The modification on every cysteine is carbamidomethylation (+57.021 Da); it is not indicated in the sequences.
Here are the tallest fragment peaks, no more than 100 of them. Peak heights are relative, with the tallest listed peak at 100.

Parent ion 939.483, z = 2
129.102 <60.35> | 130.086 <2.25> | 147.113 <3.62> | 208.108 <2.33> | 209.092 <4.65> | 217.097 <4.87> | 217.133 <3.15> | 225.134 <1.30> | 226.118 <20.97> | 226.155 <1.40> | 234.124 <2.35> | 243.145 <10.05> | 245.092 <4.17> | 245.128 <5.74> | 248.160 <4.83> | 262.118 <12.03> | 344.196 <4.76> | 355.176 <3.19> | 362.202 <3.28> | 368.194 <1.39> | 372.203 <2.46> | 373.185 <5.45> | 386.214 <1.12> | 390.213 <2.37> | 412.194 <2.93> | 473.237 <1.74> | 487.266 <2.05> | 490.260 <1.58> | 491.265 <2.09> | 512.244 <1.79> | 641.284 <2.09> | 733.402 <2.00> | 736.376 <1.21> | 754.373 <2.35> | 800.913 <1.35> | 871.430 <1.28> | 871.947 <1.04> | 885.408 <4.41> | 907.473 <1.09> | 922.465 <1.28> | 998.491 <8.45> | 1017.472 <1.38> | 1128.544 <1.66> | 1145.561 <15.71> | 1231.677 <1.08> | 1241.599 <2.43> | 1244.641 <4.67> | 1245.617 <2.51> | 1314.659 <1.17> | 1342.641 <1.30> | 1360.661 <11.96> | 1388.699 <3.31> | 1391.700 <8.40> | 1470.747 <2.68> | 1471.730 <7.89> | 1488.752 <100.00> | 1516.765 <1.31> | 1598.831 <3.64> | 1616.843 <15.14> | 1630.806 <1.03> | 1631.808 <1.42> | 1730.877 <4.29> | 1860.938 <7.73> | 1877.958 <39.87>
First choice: FNKPFVFLMIEQNTK with a sodium ion in place of a proton (+21.982 Da) (unlocalised)
Posterior probability: 90%
Protein: Alpha-1-antitrypsin (SERPINA1, P01009) | Organism: Homo sapiens | Neutral mass: 1876.951 Da
Fragment annotation:
ion	m/z
y1 +K	147.113
y2 +T	248.160
y3 +N	362.202
y4 +Q	490.260
y5 +E[Cation:Na]	641.284
y6 +I	754.373
y7 +M	885.408
y8 +L	998.491
y9 +F	1145.561
y10 +V	1244.641
y11 +F	1391.700
y12 +P	1488.752
y13 +K	1616.843
y14 +N	1730.877
b2 +FN	262.118
b3 +K	390.213
b4 +P	487.266
b6 +FV	733.402
b11	1388.699
b12 +Q	1516.765
b13 +N	1630.806
y1-H2O	129.102
y1-NH3	130.086
y3-H2O	344.196
y4-NH3	473.237
y9-NH3	1128.544
y12-H2O	1470.747
y12-NH3	1471.730
y13-H2O	1598.831
b2-NH3	245.092
b3-H2O	372.203
b3-NH3	373.185
a2	234.124
prec	1877.958
internal-PF-CO	217.133
internal-KP	226.155
internal-NK	243.145
internal-PF	245.128
internal-PFVF	491.265
b13 13C	1631.808

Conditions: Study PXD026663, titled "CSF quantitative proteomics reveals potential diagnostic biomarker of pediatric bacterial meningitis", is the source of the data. The sample was taken from Homo sapiens. Digest: trypsin. Instrument for these spectra: Q Exactive. Where isotope peaks gave a fragment's charge, it was converted to its singly charged m/z.